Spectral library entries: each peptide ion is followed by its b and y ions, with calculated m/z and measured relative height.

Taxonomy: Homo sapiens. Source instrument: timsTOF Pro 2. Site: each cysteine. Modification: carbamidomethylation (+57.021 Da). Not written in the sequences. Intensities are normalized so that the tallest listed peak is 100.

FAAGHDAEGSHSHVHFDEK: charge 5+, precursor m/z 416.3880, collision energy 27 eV
276.155	60	y2+
391.182	97	y3+
400.172	99	b8++
499.738	100	y8++
538.251	95	y4+
675.310	46	y5+
740.334	82	y13++
774.378	85	y6+
799.337	84	b8+

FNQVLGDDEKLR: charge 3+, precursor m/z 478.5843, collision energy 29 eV
262.119	32	b2+
288.203	30	y2+
388.201	35	y6++
390.177	38	b3+
416.298	23	y3+
416.712	22	y7++
473.254	29	y8++
489.246	41	b4+
522.788	27	y9++
545.341	15	y4+
660.367	11	y5+
774.378	21	b7+
775.394	23	y6+
832.416	100	y7+
945.500	28	y8+

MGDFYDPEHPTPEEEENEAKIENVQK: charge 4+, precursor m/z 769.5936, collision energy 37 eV
275.171	57	y2+
304.096	53	b3+
374.240	62	y3+
429.756	85	y7++
614.228	48	b5+
617.325	76	y5+
651.338	75	y11++
730.409	72	y6+
893.429	100	y15++
929.541	43	y8+

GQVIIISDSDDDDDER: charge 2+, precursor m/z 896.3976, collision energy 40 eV
398.240	67	b4+
511.324	100	b5+
624.408	48	b6+
711.440	36	b7+
764.269	73	y6+
826.467	79	b8+
966.328	56	y8+
1168.387	78	y10+
1281.471	92	y11+
1394.555	38	y12+

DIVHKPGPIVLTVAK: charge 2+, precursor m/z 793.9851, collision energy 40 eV
229.118	13	b2+
328.187	12	b3+
418.266	14	y4+
465.246	56	b4+
531.350	4	y5+
593.341	100	b5+
630.419	14	y6+
690.393	17	b6+
747.415	8	b7+
840.555	7	y8+
897.577	6	y9+
957.552	7	b9+
994.630	49	y10+
1056.620	16	b10+
1122.724	12	y11+
1169.704	8	b11+
1259.783	10	y12+
1270.752	9	b12+

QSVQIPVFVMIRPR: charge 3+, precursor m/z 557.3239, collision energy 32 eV
315.166	73	b3+
428.273	100	y3+
541.357	81	y4+
557.831	64	y9++
614.373	50	y10++
672.397	77	y5+
678.403	53	y11++
727.937	69	y12++
771.453	61	y13++
1114.655	16	y9+

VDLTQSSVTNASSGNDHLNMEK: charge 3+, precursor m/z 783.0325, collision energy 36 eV
215.103	50	b2+
328.187	50	b3+
429.234	62	b4+
521.239	40	y4+
529.240	72	y9++
557.293	9	b5+
572.756	100	y10++
616.272	77	y11++
634.323	43	y5+
644.325	65	b6+
651.791	45	y12++
708.812	50	y13++
759.336	84	y14++
771.382	35	y6+
808.870	50	y15++
830.425	26	b8+
852.386	41	y16++
886.409	39	y7+
895.902	45	y17++
913.929	88	b18++
931.473	20	b9+
959.932	57	y18++
1010.455	52	y19++
1057.473	44	y9+
1066.997	41	y20++
1144.505	39	y10+

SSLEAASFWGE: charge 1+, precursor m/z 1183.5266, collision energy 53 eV
391.161	100	y3+
417.198	77	b4+
488.235	36	b5+
538.230	60	y4+
559.272	53	b6+
625.262	48	y5+
646.304	47	b7+
696.299	49	y6+
767.336	35	y7+
793.373	45	b8+
979.452	52	b9+
1036.473	40	b10+